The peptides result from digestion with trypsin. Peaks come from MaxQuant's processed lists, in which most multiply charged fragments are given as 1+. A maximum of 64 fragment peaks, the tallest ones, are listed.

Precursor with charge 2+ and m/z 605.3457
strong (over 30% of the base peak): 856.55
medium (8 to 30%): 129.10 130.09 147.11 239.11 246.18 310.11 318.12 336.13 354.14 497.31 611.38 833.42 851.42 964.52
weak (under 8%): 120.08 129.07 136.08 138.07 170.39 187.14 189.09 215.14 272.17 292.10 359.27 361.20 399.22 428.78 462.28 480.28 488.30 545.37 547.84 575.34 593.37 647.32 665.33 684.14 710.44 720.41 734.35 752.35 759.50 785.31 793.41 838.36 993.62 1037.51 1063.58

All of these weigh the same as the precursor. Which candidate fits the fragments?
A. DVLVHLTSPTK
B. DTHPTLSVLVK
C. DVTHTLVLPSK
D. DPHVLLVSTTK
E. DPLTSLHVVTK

Result: B, DTHPTLSVLVK. For the b and y ions, the match counts are 3 for A, 15 for B, 4 for C, 3 for D and 3 for E.

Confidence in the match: 99%
Identified fragments: y8 856.55 | b3 354.14 | y1 147.11 | b3-H2O 336.13 | b9 964.52 | y9 2+ 497.31 | b8-H2O 833.42 | b8 851.42 | y1-H2O 129.10 | int(PTLSVL) 611.38 | y2 246.18 | y1-NH3 130.09 | int(TH) 239.11 | b7-H2O 734.35 | y8 2+ 428.78 | y9-H2O 2+ 488.30 | b7 752.35 | y3 359.27 | b6-H2O 647.32 | y7 759.50 | b10 1063.58 | int(TL-CO) 187.14 | b6 665.33 | y9 993.62 | a2 189.09 | y5 545.37 | int(TL) 215.14